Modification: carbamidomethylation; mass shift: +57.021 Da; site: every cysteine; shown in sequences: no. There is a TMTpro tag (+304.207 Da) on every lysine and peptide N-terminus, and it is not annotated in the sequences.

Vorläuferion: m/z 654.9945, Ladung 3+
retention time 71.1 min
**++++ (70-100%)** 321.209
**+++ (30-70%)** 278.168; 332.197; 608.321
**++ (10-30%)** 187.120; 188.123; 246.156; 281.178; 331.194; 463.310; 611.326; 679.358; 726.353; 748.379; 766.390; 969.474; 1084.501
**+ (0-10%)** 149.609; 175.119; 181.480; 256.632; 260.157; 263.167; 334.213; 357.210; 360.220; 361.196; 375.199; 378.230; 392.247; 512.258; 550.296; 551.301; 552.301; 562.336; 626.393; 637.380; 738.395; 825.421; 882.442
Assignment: STDASLDSGVDVHEAR
Estimated probability: 99%
Modifications: only the fixed ones; Elemental formula: C74[13C]7H132N22[15N]2O32; Precursor error: +0.1 ppm; Share of listed intensity explained: 41%; Bond coverage: 14 of 15; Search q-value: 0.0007
Matched peaks: 175.119 = y1, 246.156 = y2, 256.632 = y4++, 375.199 = y3, 392.247 = b1, 512.258 = y4, 608.321 = b3, 611.326 = y5, 679.358 = b4, 726.353 = y6, 738.395 = a5, 748.379 = b5-H2O, 766.390 = b5, 825.421 = y7, 882.442 = y8, 969.474 = y9, 1084.501 = y10

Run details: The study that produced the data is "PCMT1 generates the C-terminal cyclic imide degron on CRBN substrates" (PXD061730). Organisms in this study: Homo sapiens and Mus musculus. Sample details: run type: fraction series; material: hippocampus; tmt channels: wild type and Crbn knockout mice (4 each); fraction: 4. Protein cleavage by trypsin. Precursors were fragmented using HCD; instrument: Orbitrap Eclipse.